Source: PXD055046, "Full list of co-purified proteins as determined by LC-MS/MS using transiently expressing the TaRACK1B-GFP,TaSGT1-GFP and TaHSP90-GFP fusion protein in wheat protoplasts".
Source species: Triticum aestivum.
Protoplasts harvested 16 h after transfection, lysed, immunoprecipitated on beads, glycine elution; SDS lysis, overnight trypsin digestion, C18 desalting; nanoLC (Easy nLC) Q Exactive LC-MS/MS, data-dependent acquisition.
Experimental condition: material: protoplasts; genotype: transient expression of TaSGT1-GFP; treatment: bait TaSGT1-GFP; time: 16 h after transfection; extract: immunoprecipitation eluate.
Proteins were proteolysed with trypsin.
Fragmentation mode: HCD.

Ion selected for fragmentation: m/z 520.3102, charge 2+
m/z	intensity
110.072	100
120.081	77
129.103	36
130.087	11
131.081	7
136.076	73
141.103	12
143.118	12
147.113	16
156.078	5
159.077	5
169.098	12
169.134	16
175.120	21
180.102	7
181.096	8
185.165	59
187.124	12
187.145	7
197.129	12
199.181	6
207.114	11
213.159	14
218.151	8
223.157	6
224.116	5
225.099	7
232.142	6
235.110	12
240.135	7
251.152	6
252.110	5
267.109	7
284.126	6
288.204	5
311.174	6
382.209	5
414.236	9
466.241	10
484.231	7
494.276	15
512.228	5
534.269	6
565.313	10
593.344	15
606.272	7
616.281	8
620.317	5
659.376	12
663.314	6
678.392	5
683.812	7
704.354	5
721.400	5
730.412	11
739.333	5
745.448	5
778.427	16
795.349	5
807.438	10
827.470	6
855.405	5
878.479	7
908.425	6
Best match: LVPAAAAIDAK (0.99)
Modified residues: none; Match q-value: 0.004; Protein match: 14-3-3 domain-containing protein (LOC123160118, A0A3B6SJA4); Location: 116-126; Taxon: Triticum aestivum
Peaks accounted for: [(129.103, "y(1)-H2O"), (130.087, "y(1)-NH3"), (147.113, "y(1)"), (185.165, "a(2)"), (213.159, "b(2)"), (218.151, "y(2)"), (414.236, "y(9) 2+"), (659.376, "y(7)"), (730.412, "y(8)"), (827.470, "y(9)")]
Likely interfering peptide: YAELVYAGR/2 at m/z 521.27, with y(1) 175.120, y(2) 232.142, b(2) 235.110, y(4) 466.241, y(5) 565.313, y(6) 678.392, y(7) 807.438, y(8) 878.479